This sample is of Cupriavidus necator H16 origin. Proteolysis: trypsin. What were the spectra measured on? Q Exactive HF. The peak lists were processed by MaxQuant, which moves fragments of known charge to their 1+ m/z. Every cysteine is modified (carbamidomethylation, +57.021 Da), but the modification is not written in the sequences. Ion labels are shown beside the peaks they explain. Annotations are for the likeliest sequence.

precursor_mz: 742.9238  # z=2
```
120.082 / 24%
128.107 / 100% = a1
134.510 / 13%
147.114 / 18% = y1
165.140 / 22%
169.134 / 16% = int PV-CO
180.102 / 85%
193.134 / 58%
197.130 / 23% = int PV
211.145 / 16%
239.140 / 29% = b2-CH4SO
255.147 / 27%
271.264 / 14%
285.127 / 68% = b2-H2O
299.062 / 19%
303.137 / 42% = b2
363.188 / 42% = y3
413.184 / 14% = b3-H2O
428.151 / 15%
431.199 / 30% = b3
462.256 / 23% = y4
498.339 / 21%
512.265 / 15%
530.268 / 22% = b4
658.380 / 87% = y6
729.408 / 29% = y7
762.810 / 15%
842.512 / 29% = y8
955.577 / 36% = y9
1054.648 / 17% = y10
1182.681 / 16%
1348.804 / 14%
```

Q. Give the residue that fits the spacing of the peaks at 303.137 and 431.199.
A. That is a gap of 128.062, so it matches glutamine (Q) (residue mass 128.059).

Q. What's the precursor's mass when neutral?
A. The calculation (m/z − 1.00728) × 2 returns 1483.833 Da.

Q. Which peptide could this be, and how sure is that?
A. [+42.0106]-LM[+15.9949]QVLLAPVVSEK
Confidence: high

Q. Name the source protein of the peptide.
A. Large ribosomal subunit protein uL23 (rplW, Q0K621), residues 11 to 23.

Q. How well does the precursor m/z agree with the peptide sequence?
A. The calculated value is m/z 742.9233, and the resulting error is +0.7 ppm.

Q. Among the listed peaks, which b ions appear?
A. b2, b3 and b4.

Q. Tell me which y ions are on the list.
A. y1, y3, y4, y6, y7, y8, y9 and y10.